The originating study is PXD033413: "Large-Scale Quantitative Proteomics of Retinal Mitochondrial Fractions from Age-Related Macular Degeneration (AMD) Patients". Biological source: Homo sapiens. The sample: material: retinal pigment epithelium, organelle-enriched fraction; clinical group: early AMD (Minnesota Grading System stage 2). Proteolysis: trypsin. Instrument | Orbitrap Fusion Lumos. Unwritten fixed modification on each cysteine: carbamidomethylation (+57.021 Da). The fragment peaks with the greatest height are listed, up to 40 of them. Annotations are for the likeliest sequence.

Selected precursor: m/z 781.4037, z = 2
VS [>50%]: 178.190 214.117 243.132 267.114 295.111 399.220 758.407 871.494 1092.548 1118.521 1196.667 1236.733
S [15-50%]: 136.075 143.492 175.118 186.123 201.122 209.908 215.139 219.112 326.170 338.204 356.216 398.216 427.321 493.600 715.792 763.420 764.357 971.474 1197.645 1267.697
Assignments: 136.075 (imm Y); 175.118 (y1); 267.114 (a2); 295.111 (b2); 326.170 (internal PEV); 399.220 (internal VLEG); 758.407 (y7); 871.494 (y8); 1196.667 (y11); 1267.697 (y12)
Best match: YMAPEVLEGAVNLR (confidence 90%)
Error: -2.7 ppm; Matched intensity: 32%; Cleavages seen: 5 of 13; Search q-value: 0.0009; Taxon: Homo sapiens; Measured neutral mass: 1560.793 Da; Residues the ladder does not order: Y1-M2, P4-V6, E8-L13